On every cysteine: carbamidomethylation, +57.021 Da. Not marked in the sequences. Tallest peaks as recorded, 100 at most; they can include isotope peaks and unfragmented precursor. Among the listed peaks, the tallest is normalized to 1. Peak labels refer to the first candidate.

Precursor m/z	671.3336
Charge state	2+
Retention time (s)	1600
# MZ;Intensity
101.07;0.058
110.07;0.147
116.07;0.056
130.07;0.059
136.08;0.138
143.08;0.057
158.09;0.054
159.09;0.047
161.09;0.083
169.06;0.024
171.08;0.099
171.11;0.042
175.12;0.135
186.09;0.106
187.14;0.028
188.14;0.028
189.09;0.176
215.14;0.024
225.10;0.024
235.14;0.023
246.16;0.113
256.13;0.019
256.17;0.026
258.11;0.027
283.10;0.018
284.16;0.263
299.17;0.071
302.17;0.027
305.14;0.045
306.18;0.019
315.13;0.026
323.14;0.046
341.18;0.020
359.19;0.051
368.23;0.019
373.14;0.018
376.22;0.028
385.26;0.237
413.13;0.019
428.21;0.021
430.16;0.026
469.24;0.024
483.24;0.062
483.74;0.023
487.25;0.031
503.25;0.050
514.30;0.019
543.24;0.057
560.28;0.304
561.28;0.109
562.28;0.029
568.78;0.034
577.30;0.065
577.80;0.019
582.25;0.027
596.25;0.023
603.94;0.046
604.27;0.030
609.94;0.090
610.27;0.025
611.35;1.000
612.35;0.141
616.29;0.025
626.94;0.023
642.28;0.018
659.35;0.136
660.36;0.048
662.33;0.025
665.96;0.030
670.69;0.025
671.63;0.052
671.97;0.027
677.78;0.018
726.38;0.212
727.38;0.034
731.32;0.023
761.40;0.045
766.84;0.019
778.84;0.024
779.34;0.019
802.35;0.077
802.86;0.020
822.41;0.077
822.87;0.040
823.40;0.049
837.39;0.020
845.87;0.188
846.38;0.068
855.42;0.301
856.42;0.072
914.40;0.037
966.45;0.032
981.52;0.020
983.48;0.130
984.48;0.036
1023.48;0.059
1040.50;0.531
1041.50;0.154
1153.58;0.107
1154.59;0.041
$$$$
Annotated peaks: y(1) +R = 175.12, y(3) +PI = 385.26, y(4) +E = 514.30, y(5) +P = 611.35, y(6) +D = 726.38, y(7) +E = 855.42, y(7)++ = 428.21, y(8) +Q = 983.48, y(9) +G = 1040.50, y(10) +L = 1153.58, y(10)++ = 577.30, b(2) +ST = 189.09, b(3) +L = 302.17, b(4) +G = 359.19, b(5) +Q = 487.25, b(6) +E = 616.29, b(7) +D = 731.32, y(1)-NH3 = 158.09, y(3)-NH3 = 368.23, y(8)-NH3 = 966.45, y(8)-H2O++ = 483.24, y(9)-NH3 = 1023.48, y(10)-NH3++ = 568.78, b(2)-H2O = 171.08, b(3)-H2O = 284.16, b(4)-H2O = 341.18, b(5)-H2O = 469.24, a(2) = 161.09, prec-H2O++ = 662.33, int. LG = 171.11, int. GQ = 186.09, int. TL-CO = 187.14, int. TL = 215.14, int. QE = 258.11, int. LGQ = 299.17, int. GQE = 315.13, int. QED = 373.14, int. GQED = 430.16, Q immonium = 101.07, y(8)-H2O++ 13C = 483.74, y(10)++ 13C = 577.80, y(5) 13C = 612.35, y(6) 13C = 727.38, y(7) 13C = 856.42, y(8) 13C = 984.48, y(9) 13C = 1041.50, y(10) 13C = 1154.59
Assignment: STLGQEDPEPIR [very strong]
Chemical formula: C56H92N16O22
Theoretical neutral mass: 1340.6572 Da
Precursor error: -3.4 ppm
Share of listed intensity explained: 63%
Cleavages seen: 9 of 11
Protein: Heat shock protein (BN1205_000570, B6KHU4)
Location: 674-685
Taxon: Toxoplasma gondii
Measured neutral mass: 1340.653 Da

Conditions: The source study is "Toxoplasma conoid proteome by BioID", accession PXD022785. Species sampled: Toxoplasma gondii RH. Sample details: strain: RH Δku80 TATi; material: tachyzoites; treatment: biotin; dose: 150 µM; time: 24 h; medium: ED1 medium in human foreskin fibroblasts; extract: streptavidin pulldown. Cleaved with trypsin. Acquisition instrument: Q Exactive.